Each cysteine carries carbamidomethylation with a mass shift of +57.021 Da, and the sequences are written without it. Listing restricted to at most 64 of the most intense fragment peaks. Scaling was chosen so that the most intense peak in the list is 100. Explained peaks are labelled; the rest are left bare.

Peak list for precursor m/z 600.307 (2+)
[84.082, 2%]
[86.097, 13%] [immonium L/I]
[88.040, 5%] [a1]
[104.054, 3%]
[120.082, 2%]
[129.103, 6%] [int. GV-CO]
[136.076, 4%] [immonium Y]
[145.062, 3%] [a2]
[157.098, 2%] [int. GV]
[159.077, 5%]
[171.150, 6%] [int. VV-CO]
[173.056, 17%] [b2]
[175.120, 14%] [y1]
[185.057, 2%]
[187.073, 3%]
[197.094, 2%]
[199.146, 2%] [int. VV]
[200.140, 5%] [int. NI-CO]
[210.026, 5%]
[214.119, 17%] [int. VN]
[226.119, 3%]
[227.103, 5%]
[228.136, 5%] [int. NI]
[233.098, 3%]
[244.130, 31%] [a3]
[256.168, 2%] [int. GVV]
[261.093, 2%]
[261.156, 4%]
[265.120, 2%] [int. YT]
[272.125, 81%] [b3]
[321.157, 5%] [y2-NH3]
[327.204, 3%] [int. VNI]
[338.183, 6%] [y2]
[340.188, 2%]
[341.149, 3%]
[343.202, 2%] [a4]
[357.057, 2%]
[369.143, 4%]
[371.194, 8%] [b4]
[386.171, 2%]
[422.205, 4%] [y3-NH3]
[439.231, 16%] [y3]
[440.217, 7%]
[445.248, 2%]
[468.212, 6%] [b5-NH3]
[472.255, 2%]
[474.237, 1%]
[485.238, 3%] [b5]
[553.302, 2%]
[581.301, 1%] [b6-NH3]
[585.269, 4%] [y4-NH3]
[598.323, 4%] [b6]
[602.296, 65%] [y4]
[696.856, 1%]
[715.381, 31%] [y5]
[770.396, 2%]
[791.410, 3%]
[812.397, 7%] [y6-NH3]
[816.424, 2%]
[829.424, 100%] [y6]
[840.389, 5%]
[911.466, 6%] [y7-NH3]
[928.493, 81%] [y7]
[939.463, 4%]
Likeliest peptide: DGVVNIYTYR
Confidence in the match: 99%
Modifications: none | Elemental formula: C54H82N14O17 | Monoisotopic mass: 1198.5982 Da | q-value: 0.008 | Termini: one end was not made by the enzyme | Order not shown by the fragments: D1-G2

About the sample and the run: Digestion enzyme: trypsin. Spectrometer: Q Exactive.